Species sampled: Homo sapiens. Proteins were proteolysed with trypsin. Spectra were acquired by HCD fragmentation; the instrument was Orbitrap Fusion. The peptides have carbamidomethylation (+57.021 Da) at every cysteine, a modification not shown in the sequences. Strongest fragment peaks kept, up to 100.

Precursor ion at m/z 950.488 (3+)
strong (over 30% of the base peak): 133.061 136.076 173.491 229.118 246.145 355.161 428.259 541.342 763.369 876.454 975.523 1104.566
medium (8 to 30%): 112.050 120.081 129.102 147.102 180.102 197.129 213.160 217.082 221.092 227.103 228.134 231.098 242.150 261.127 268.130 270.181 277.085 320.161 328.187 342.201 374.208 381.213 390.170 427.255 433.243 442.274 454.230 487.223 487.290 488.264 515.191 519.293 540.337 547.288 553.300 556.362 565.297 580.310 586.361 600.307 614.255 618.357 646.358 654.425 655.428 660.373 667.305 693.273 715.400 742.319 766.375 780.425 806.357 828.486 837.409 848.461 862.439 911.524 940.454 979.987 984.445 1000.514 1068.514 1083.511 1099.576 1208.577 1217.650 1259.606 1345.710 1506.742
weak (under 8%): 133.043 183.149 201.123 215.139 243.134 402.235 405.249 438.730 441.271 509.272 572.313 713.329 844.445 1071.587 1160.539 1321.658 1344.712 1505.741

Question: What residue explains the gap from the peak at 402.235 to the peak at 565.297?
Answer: The spacing comes out at 163.062. That corresponds to tyrosine (Y), residue mass 163.063.

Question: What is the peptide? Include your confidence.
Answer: LM(+15.99)EPIYLVEIQCPEQVVGGIYGVLN, probability 0.99

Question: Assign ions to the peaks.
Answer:
imm. C(cam)	133.043
y1	133.061
imm. Y	136.076
b2-CH4SO	197.129
y2-H2O	228.134
y2-NH3	229.118
y2	246.145
b2	261.127
internal GVL	270.181
internal YGV	320.161
y3-NH3	328.187
internal LVE	342.201
internal PEQ	355.161
internal PIY	374.208
b3	390.170
y4	402.235
internal IYGV	433.243
internal PEQV	454.230
b4	487.223
internal PIYL	487.290
internal QCPE	515.191
internal PEQVV	553.300
y5	565.297
a5	572.313
internal PIYLV	586.361
b5	600.307
internal PIYLVE	715.400
b6	763.369
a7	848.461
b7	876.454
b8-CH4SO	911.524
b8	975.523
b9	1104.566
b10	1217.650
y13	1344.712
b11	1345.710
b12	1505.741
b12 isotope	1506.742

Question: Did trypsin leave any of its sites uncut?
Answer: None were missed.